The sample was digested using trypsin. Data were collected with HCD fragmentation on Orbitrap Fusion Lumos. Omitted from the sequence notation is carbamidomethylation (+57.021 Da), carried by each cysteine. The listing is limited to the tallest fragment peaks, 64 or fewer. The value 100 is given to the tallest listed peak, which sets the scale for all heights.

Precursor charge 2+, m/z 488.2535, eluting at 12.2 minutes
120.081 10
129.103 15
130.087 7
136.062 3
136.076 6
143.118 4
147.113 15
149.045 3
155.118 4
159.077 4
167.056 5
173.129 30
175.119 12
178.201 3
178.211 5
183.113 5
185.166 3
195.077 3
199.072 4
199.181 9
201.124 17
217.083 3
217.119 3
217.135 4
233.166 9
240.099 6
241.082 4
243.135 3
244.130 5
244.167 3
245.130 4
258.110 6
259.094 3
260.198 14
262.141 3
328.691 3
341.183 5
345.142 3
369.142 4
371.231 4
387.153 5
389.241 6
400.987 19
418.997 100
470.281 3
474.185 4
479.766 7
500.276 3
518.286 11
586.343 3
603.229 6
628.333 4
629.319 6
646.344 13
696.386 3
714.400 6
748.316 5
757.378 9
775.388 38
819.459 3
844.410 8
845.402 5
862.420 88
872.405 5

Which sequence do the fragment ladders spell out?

The precursor ion at m/z 488.2535 carries charge 2+, so its neutral mass is 974.492 Da.

y fragments, read from the C-terminus, starting with one water and one proton (19.018):
y1 147.113: +128.095 = K
y2 260.198: +113.085 = L/I
y3 389.241: +129.043 = E
y4 518.286: +129.045 = E
y5 646.344: +128.058 = Q
y6 775.388: +129.044 = E
y7 862.420: +87.032 = S
Mass difference, last y ion to MH+: 113.08 = L/I

We match the spectrum to LSEQEELK, calculated mass 974.492 Da. Caveat: nothing in these steps tells L from I.

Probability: 0.99
Peak assignments: y1 at 147.11, y2 at 260.20, y3 at 389.24, y4 at 518.29, y5 at 646.34, y6 at 775.39, y7 at 862.42, b2 at 201.12, y1-H2O at 129.10, y1-NH3 at 130.09, y3-H2O at 371.23, y4-H2O at 500.28, y5-H2O at 628.33, y5-NH3 at 629.32, y6-H2O at 757.38, y7-H2O at 844.41, b2-H2O at 183.11, a2 at 173.13, SE-H2O internal at 199.07, SE internal at 217.08, EQ-H2O internal at 240.10, EE-H2O internal at 241.08, EL internal at 243.14, EQ internal at 258.11, EE internal at 259.09, SEQ internal at 345.14, EQE-H2O internal at 369.14, EQE internal at 387.15, SEQE internal at 474.19